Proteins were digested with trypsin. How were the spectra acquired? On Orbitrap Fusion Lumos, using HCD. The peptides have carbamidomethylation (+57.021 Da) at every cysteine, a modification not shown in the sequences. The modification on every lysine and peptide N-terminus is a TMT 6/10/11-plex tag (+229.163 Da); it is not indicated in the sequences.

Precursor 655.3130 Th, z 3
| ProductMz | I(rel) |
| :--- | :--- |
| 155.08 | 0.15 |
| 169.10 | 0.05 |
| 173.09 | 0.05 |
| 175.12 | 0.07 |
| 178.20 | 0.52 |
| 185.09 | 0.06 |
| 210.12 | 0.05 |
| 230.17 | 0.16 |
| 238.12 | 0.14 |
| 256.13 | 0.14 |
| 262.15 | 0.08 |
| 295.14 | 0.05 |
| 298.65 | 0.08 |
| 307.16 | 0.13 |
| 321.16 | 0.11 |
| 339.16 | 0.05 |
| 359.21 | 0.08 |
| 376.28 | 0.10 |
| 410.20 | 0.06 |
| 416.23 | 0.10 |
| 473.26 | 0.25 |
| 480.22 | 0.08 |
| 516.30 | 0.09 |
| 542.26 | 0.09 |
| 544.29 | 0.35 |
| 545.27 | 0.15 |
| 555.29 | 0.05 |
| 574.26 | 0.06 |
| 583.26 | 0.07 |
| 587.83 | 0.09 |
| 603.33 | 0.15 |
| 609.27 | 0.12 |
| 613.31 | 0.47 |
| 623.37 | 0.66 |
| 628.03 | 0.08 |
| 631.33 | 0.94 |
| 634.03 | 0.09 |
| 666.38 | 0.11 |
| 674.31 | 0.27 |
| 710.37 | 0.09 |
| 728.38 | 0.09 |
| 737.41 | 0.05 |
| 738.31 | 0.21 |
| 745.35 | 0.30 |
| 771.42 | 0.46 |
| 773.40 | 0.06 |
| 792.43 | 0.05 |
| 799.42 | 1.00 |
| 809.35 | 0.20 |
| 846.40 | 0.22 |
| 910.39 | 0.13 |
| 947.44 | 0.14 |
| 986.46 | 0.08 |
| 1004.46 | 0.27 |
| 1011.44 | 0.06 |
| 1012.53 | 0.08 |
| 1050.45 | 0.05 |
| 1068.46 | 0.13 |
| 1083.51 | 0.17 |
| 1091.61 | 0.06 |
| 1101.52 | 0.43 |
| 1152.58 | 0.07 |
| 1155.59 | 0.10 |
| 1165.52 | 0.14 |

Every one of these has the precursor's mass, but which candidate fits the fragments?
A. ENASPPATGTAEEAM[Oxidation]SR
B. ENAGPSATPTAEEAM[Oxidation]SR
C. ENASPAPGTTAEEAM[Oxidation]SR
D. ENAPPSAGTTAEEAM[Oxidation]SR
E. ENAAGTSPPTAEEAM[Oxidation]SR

(C)
Tally of matched b and y ions: 14 for A, 11 for B, 18 for C, 13 for D and 12 for E.

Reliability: almost certain
Interpreted peaks: [(155.08, "internal PG"), (169.10, "internal PA"), (173.09, "internal TA"), (175.12, "y1"), (185.09, "internal SP"), (230.17, "whole tag"), (238.12, "internal ASP-H2O"), (256.13, "internal ASP"), (262.15, "y2"), (359.21, "b1"), (416.23, "y4-CH4SO"), (473.26, "b2"), (480.22, "y4"), (516.30, "a3"), (544.29, "b3"), (545.27, "y5-CH4SO"), (574.26, "y11-H2O^2+"), (583.26, "y11^2+"), (603.33, "a4"), (609.27, "y5"), (613.31, "b4-H2O"), (631.33, "b4"), (674.31, "y6-CH4SO"), (710.37, "b5-H2O"), (728.38, "b5"), (738.31, "y6"), (745.35, "y7-CH4SO"), (771.42, "a6"), (799.42, "b6"), (809.35, "y7"), (846.40, "y8-CH4SO"), (910.39, "y8"), (947.44, "y9-CH4SO"), (1004.46, "y10-CH4SO"), (1011.44, "y9"), (1050.45, "y10-H2O"), (1068.46, "y10"), (1101.52, "y11-CH4SO"), (1155.59, "b10"), (1165.52, "y11")]